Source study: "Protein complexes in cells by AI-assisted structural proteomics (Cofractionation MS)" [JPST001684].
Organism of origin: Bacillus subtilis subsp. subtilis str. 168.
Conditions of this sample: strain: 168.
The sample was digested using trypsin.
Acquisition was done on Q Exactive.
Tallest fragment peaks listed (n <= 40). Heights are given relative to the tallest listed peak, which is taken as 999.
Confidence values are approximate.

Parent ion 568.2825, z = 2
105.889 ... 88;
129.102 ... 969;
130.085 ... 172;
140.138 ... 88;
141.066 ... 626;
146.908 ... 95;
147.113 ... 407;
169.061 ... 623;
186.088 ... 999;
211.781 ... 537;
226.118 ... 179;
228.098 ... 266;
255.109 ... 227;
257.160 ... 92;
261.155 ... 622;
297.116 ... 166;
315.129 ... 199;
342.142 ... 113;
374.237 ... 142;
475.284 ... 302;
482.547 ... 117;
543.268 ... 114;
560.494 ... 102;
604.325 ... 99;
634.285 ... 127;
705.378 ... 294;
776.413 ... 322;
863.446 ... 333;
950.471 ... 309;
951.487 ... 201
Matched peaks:
147.113	y1
261.155	y2
374.237	y3
475.284	y4
604.325	y5
129.102	y1-H2O
130.085	y1-NH3
First choice: KSSDNETLNK
Certainty: confident, 99%
Modifications: none
Elemental formula: C45H78N14O20
Error: -1.1 ppm
Matched intensity: 30%
Cleavages seen: 5 of 9
From protein: Uncharacterized protein (pBS72_0090, A0A1J0AKL6)
Location: 209-218
Protein's organism: Bacillus subtilis
Peptide ends: one end was not made by the enzyme